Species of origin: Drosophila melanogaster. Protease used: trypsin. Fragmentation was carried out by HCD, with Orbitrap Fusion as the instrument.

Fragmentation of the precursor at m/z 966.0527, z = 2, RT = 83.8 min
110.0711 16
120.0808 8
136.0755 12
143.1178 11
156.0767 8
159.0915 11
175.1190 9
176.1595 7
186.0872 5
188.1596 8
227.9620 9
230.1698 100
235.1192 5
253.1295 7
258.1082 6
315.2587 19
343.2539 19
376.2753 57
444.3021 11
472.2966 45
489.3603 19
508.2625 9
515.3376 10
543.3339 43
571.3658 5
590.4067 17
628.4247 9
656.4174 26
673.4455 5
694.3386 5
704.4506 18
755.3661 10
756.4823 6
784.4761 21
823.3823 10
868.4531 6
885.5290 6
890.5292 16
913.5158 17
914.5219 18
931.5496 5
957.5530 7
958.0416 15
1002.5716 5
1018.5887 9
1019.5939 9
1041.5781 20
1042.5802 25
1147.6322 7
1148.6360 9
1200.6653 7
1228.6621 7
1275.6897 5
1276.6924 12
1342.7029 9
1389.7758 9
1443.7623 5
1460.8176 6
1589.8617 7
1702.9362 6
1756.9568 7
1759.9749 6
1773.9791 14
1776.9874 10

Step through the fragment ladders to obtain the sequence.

The precursor sits at m/z 966.0527 with charge 2+, so the neutral mass is 1930.091 Da.

The y-ion series, read from the C-terminus, with a start of 19.018 (water plus a proton):
y1 376.2753: +357.2575 = K(+229.16)
y2 489.3603: +113.0850 = L/I
y3 590.4067: +101.0464 = T
y4 704.4506: +114.0439 = N
y5 890.5292: +186.0786 = W
y6 1018.5887: +128.0595 = Q
y7 1147.6322: +129.0435 = E
y8 1275.6897: +128.0575 = Q
From the last y ion to the intact peptide (MH+): 655.41 = a gap of unknown composition

b series | from N-terminus | start H+ (1.007):
b1 343.2539: +342.2466 = L/I with the terminal +229.16
b2 472.2966: +129.0427 = E
b3 543.3339: +71.0373 = A
b4 656.4174: +113.0835 = L/I
b5 784.4761: +128.0587 = Q
b6 913.5158: +129.0397 = E
b7 1041.5781: +128.0623 = Q

So the match is [TMT6plex]-LEALQEQWNTLK[TMT6plex], and its mass works out to 1930.093 Da. The steps do not tell L from I, so the letters chosen there are not shown by the ladders.

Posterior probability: 99%
Fragment ions:
230.1698  intact tag
376.2753  y1
472.2966  b2
543.3339  b3
656.4174  b4
1042.5802  b7 isotope
784.4761  b5
1041.5781  b7
489.3603  y2
343.2539  b1
315.2587  a1
914.5219  b6 isotope
704.4506  y4
913.5158  b6
590.4067  y3
890.5292  y5
159.0915  W immonium
444.3021  a2
515.3376  a3
1148.6360  y7 isotope
1019.5939  y6 isotope
628.4247  a4
1018.5887  y6
1147.6322  y7
885.5290  a6
258.1082  internal QE
756.4823  a5
1275.6897  y8